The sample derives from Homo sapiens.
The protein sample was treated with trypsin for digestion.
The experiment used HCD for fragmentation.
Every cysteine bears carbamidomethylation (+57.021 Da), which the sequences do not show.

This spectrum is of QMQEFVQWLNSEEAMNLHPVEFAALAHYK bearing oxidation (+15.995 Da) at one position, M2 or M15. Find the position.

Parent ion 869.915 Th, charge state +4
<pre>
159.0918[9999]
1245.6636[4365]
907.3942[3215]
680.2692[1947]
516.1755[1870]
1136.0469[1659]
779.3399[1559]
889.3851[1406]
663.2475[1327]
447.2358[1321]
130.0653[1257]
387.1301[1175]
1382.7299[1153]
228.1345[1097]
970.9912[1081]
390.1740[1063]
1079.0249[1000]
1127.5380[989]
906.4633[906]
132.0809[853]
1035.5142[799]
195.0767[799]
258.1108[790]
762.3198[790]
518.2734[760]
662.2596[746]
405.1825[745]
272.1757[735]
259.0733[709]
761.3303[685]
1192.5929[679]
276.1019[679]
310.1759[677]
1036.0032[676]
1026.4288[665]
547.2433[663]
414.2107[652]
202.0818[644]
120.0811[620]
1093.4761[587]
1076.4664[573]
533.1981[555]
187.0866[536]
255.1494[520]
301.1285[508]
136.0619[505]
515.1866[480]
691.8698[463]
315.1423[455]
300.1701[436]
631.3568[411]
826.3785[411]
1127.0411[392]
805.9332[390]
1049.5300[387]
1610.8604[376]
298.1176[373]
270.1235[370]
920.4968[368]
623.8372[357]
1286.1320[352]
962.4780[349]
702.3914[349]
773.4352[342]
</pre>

QM(ox)QEFVQWLNSEEAMNLHPVEFAALAHYK, with M2 as the site. On the basis of b5 at 680.2692, b7 at 907.3942 and y20(2+) at 1136.0469, the site that fits is M2, not M15.

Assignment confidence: 99%
Peak assignments:
ion	m/z
y2	310.1759
y3	447.2358
y4	518.2734
y5	631.3568
y6	702.3914
y7	773.4352
y8	920.4968
y9	1049.5300
y11	1245.6636
y12	1382.7299
y12(2+)	691.8698
y16(2+)	906.4633
y17(2+)	970.9912
y18(2+)	1035.5142
y19(2+)	1079.0249
y20(2+)	1136.0469
y21(2+)	1192.5929
b2	276.1019
b4	533.1981
b5	680.2692
b6	779.3399
b7	907.3942
b8	1093.4761
y17-17(2+)	962.4780
y20-18(2+)	1127.0411
y20-17(2+)	1127.5380
b2-17	259.0733
b3-17	387.1301
b4-18	515.1866
b4-17	516.1755
b5-18	662.2596
b5-17	663.2475
b6-18	761.3303
b6-17	762.3198
b7-18	889.3851
b8-17	1076.4664
internal-NS	202.0818
internal-VQ	228.1345
internal-QE	258.1108
internal-WL-28	272.1757
internal-WL	300.1701
internal-HY	301.1285
internal-VQW	414.2107
immonium F	120.0811
immonium W	159.0918